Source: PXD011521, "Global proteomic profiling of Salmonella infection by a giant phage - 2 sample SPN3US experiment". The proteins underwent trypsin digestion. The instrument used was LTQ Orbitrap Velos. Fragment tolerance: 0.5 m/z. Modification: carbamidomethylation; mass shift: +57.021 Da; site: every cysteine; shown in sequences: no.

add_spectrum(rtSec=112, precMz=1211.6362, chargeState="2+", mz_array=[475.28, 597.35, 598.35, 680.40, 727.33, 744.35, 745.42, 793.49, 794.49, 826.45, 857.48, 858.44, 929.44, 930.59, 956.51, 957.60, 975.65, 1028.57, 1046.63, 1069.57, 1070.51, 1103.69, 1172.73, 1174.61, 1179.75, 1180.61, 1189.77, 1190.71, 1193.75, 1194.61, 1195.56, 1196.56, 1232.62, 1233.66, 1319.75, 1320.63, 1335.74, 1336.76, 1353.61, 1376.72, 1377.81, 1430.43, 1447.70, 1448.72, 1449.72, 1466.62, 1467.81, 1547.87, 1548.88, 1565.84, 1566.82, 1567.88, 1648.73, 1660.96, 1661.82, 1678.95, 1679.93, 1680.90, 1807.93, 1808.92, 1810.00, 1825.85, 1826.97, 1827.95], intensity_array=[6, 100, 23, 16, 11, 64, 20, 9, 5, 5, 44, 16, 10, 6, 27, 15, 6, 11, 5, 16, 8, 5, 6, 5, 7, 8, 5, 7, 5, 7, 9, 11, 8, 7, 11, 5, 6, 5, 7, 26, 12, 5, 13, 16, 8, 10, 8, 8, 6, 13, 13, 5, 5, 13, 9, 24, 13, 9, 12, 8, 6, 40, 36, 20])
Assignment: GAALTTFISLAGSYLVLM[+15.9949]PNNPR
Confidence: high
Other candidates: -
Calculated mass: 2421.2726 Da; Mass error: -6.1 ppm; Intensity explained: 77%; Backbone bonds with an ion: 9 of 22; Order taken from the database: G1-L10, P19-R23
Peak identities:
- 597.35: y5
- 598.35: y5 13C
- 727.33: y6-NH3
- 744.35: y6
- 745.42: y6 13C
- 857.48: y7
- 858.44: y7 13C
- 956.51: y8
- 975.65: b10
- 1028.57: b11-H2O
- 1046.63: b11
- 1069.57: y9
- 1070.51: y9 13C
- 1103.69: b12
- 1172.73: b13-H2O
- 1190.71: b13
- 1232.62: y10
- 1233.66: y10 13C
- 1319.75: y11
- 1320.63: y11 13C
- 1335.74: b14-H2O
- 1336.76: b14-H2O 13C
- 1353.61: b14
- 1376.72: y12
- 1377.81: y12 13C
- 1447.70: y13
- 1448.72: b15-H2O
- 1449.72: b15-H2O 13C
- 1547.87: b16-H2O
- 1565.84: b16
- 1566.82: b16 13C
- 1660.96: b17-H2O
- 1661.82: b17-H2O 13C
- 1678.95: b17
- 1679.93: b17 13C
- 1807.93: b18-H2O
- 1808.92: b18-H2O 13C
- 1825.85: b18
- 1826.97: b18 13C